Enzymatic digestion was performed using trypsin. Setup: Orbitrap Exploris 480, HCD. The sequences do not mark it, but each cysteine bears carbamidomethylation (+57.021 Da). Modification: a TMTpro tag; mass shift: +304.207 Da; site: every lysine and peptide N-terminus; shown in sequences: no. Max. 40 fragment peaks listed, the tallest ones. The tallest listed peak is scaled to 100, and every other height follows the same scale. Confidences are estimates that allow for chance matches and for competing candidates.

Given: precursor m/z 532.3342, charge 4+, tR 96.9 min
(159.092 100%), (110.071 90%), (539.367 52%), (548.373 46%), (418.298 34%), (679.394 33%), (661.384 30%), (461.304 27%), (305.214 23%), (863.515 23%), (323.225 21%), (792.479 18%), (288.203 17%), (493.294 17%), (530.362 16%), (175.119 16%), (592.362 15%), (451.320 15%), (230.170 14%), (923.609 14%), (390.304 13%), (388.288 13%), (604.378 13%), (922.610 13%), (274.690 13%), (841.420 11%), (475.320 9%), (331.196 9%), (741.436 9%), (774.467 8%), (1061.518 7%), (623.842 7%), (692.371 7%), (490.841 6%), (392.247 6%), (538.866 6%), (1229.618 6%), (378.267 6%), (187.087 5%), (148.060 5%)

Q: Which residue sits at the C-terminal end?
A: Lysine, symbol K.

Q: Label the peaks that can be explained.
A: 451.32: y1 +K | 548.37: y2 +P | 274.69: y2++ | 490.84: y3++ +K | 539.37: y4++ +P | 392.25: b1 +S | 493.29: b2 +T | 592.36: b3 +V | 679.39: b4 +S | 792.48: b5 +L | 863.52: b6 +A | 530.36: y2-H2O | 661.38: b4-H2O | 774.47: b5-H2O | 159.09: Imm-W | 305.21: whole tag

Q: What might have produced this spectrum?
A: STVSLAWPKPK - 99%

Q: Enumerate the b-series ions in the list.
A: b1, b2, b3, b4, b5 and b6.

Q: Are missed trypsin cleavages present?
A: Count: 0.